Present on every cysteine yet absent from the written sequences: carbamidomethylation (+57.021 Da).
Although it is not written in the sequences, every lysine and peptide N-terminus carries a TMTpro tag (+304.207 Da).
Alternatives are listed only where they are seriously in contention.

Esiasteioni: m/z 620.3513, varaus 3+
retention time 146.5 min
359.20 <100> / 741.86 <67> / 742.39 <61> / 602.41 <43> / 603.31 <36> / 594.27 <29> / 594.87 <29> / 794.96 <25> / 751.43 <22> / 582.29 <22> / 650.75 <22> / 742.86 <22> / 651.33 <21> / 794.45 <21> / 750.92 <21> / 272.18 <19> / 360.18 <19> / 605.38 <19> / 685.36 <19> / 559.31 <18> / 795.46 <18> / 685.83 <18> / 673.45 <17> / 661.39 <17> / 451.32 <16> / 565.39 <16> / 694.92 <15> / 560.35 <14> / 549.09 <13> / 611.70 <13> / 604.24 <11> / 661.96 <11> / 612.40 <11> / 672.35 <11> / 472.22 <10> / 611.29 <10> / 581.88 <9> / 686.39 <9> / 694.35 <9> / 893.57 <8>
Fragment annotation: y(2) +PR at 272.18, y(3) +S at 359.20, y(4) +I at 472.22, y(5) +S at 559.31, y(6) +L at 672.35, b(4) at 673.45, b(6) +YG at 893.57, b(10)^2 at 694.35, b(11)^2 +I at 750.92, b(12)^2 +S at 794.45, b(11)-H2O^2 at 741.86, b(8)^2 or y(10)^2 at 594.27, y(11)^2 or b(9)^2 at 650.75, y(3) M+1 at 360.18
Peptide candidates:
1. VVGLYGFM[Oxidation]LSISPR (near certain, 99%)
Mods: oxidation on M8; Precursor mass error: -1.4 ppm; Matched intensity: 42%; Bonds covered: 7 of 13; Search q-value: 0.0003; Order taken from the database: V1-L4, Y5-G6, F7-M8, P13-R14

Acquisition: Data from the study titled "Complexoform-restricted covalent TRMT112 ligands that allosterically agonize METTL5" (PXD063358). Species: Homo sapiens. Sample details: strain: Ramos; material: cells; extract: streptavidin enrichment of probe-labelled proteins (protein-directed ABPP); method: TMT multiplex, MS3, Orbitrap; multiplexed conditions: DMSO or competitors FWG-1A, FWG-1B, FWG-2A, FWG-2B (50 µM, 3 h) followed by alkyne probes FWG-3A, FWG-3B, FWG-4A, FWG-4B (10 µM, 1 h); fraction: 03. Proteins were cut into peptides with trypsin. The fragmentation method was CID. Expect fragment mass errors of up to 0.5 m/z.